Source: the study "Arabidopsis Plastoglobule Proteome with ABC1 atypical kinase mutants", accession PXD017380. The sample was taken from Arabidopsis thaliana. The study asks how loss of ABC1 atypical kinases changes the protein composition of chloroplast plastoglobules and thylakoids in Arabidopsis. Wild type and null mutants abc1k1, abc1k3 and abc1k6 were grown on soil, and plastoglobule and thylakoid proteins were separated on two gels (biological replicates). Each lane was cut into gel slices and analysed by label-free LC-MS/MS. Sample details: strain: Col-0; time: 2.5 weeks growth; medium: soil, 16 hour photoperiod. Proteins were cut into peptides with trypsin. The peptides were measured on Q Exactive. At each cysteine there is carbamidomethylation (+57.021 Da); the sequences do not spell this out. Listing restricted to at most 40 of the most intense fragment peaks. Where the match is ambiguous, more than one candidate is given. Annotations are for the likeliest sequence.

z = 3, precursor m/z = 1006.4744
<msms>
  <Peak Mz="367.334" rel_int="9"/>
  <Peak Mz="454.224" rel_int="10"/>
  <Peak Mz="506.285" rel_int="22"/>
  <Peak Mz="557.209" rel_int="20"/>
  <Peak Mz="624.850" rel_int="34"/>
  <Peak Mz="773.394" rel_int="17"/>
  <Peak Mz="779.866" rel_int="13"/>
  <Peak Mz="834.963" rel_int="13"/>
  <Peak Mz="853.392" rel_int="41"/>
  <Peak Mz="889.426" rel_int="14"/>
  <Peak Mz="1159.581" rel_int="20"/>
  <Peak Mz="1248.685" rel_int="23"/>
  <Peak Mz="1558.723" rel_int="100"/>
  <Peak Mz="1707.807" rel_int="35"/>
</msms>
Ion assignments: 1558.723: y14+, 779.866: y14++, 853.392: y15++ +F, 557.209: b4+
Best match: FDFM(ox)ISELEAIFPDGMVDHSVDPVYK 0.60
Precursor neutral mass: 3016.401 Da